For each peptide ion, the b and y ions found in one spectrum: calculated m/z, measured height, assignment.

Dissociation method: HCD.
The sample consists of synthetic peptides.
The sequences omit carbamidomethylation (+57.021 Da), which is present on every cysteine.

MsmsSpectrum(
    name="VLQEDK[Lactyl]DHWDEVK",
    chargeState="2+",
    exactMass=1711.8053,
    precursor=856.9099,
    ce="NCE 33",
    mass=np.array([147.113, 213.160, 246.181, 341.218, 375.224, 490.251, 564.770, 676.330, 734.323, 750.834, 807.376, 813.389, 928.416, 1037.490, 1128.532, 1243.559, 1338.596, 1372.602, 1467.639, 1500.660, 1566.707]),
    intensity=np.array([64, 41, 58, 26, 13, 31, 7, 33, 100, 20, 29, 53, 26, 18, 38, 42, 21, 42, 26, 15, 11]),
    ann=["y1", "b2", "y2", "b3", "y3", "y4", "y8 2+", "y5", "b11 2+", "y11 2+", "y12 2+", "y6", "y7", "b8", "y8", "y9", "b10", "y10", "b11", "y11", "b12"]
)

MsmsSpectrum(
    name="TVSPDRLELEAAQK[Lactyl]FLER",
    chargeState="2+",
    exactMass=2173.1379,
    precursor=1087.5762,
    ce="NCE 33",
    mass=np.array([175.119, 201.123, 304.162, 417.246, 656.336, 837.962, 963.526, 987.518, 1034.563, 1140.589, 1163.605, 1276.690, 1405.732, 1410.722, 1518.816]),
    intensity=np.array([100, 46, 12, 24, 20, 98, 28, 16, 37, 21, 28, 30, 30, 25, 23]),
    ann=["y1", "b2", "y2", "y3", "b6", "y13 2+", "y7", "y16 2+", "y8", "b10", "y9", "y10", "y11", "b13", "y12"]
)

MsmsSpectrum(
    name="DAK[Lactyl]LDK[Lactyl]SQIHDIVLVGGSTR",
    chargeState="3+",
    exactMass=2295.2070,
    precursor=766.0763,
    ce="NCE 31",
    mass=np.array([175.119, 187.071, 276.167, 288.659, 363.199, 387.187, 420.220, 477.242, 500.271, 576.310, 577.320, 615.298, 633.862, 689.394, 697.891, 698.341, 741.407, 754.883, 788.462, 804.417, 815.415, 841.465, 898.979, 901.547, 955.521, 1016.573, 1030.505, 1055.579, 1153.632, 1266.716, 1394.775, 1481.807, 1508.759, 1720.912]),
    intensity=np.array([12, 12, 3, 3, 2, 100, 11, 39, 6, 28, 24, 3, 8, 38, 2, 7, 18, 4, 19, 1, 4, 25, 45, 12, 72, 13, 1, 8, 19, 8, 3, 7, 1, 1]),
    ann=["y1", "b2", "y2", "y6 2+", "y3", "b3", "y4", "y5", "b4", "y6", "y11 2+", "b5", "y12 2+", "y7", "y13 2+", "b11 2+", "y14 2+", "b12 2+", "y8", "b13 2+", "b6", "y15 2+", "y16 2+", "y9", "y17 2+", "y10", "b8", "y18 2+", "y11", "y12", "y13", "y14", "b12", "b14"]
)

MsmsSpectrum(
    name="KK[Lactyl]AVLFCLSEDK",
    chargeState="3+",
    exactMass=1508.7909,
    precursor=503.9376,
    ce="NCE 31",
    mass=np.array([147.113, 250.166, 262.140, 306.708, 329.218, 380.242, 391.182, 400.255, 449.702, 478.214, 499.324, 555.779, 560.315, 591.298, 612.408, 759.476, 898.398]),
    intensity=np.array([32, 3, 41, 4, 7, 9, 22, 10, 4, 80, 65, 2, 2, 70, 100, 38, 2]),
    ann=["y1", "b4 2+", "y2", "b5 2+", "b2", "b6 2+", "y3", "b3", "y7 2+", "y4", "b4", "y9 2+", "b9 2+", "y5", "b5", "b6", "y7"]
)

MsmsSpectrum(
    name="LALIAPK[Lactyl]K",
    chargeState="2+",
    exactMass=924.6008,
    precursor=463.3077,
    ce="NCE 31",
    mass=np.array([147.113, 185.128, 258.163, 298.213, 314.705, 347.229, 371.247, 411.297, 444.282, 515.319, 579.386, 628.403, 741.487, 779.503, 812.524]),
    intensity=np.array([9, 75, 2, 30, 2, 10, 3, 1, 100, 88, 1, 39, 36, 1, 16]),
    ann=["y1", "b2", "y4 2+", "b3", "y5 2+", "y2", "y6 2+", "b4", "y3", "y4", "b6", "y5", "y6", "b7", "y7"]
)

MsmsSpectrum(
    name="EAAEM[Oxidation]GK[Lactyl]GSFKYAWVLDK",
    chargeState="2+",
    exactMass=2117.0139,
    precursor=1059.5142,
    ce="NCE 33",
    mass=np.array([147.113, 201.087, 262.140, 272.124, 375.224, 401.167, 474.292, 660.372, 731.409, 859.435, 894.472, 923.956]),
    intensity=np.array([54, 48, 80, 28, 100, 17, 41, 27, 16, 8, 16, 13]),
    ann=["y1", "b2", "y2", "b3", "y3", "b4", "y4", "y5", "y6", "y14 2+", "y7", "y15 2+"]
)

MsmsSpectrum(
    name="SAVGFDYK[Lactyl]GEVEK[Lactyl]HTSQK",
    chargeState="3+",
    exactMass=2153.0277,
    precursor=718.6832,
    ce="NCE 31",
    mass=np.array([138.089, 147.113, 159.076, 258.145, 275.171, 300.659, 315.166, 362.203, 400.717, 462.235, 463.251, 514.772, 577.262, 579.293, 600.310, 607.804, 613.290, 707.862, 740.325, 789.394, 800.426, 846.907, 920.442, 929.469, 940.439, 940.441, 948.952, 998.487, 1028.537, 1034.005, 1126.505, 1157.580, 1214.601, 1414.717, 1577.781, 1692.807]),
    intensity=np.array([1, 14, 100, 33, 9, 1, 15, 17, 3, 5, 28, 3, 1, 1, 24, 17, 1, 31, 4, 18, 15, 26, 19, 25, 16, 16, 47, 14, 17, 1, 1, 7, 63, 14, 2, 1]),
    ann=["y2 2+", "y1", "b2", "b3", "y2", "y5 2+", "b4", "y3", "y6 2+", "b5", "y4", "y8 2+", "b6", "y9 2+", "y5", "y10 2+", "b11 2+", "y11 2+", "b7", "y12 2+", "y6", "y13 2+", "y14 2+", "y7", "b16 2+", "b8", "y15 2+", "y16 2+", "y8", "y17 2+", "b10", "y9", "y10", "y11", "y12", "y13"]
)

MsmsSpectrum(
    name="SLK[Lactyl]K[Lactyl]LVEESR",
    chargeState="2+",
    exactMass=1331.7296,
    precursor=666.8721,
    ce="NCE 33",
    mass=np.array([175.119, 201.123, 262.151, 391.194, 401.239, 466.756, 520.236, 566.814, 601.356, 619.305, 714.440, 732.389, 813.508, 932.505, 1132.621]),
    intensity=np.array([12, 9, 22, 13, 51, 1, 30, 21, 7, 48, 3, 89, 1, 100, 48]),
    ann=["y1", "b2", "y2", "y3", "b3", "y7 2+", "y4", "y8 2+", "b4", "y5", "b5", "y6", "b6", "y7", "y8"]
)

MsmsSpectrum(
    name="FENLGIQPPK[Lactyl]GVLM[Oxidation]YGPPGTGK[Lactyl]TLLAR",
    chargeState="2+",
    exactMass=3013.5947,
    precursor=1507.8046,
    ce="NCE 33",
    mass=np.array([175.119, 246.156, 277.118, 359.240, 391.161, 472.324, 504.245, 561.267, 573.372, 674.351, 773.488, 802.409, 830.509, 931.557, 1058.577, 1085.631, 1107.104, 1182.684, 1239.706, 1402.769, 1549.804, 1662.888]),
    intensity=np.array([34, 18, 38, 18, 65, 18, 20, 25, 15, 24, 8, 9, 19, 7, 11, 25, 96, 100, 93, 46, 10, 9]),
    ann=["y1", "y2", "b2", "y3", "b3", "y4", "b4", "b5", "y5", "b6", "y6", "b7", "y7", "y8", "y19 2+", "y10", "y20 2+", "y11", "y12", "y13", "y14", "y15"]
)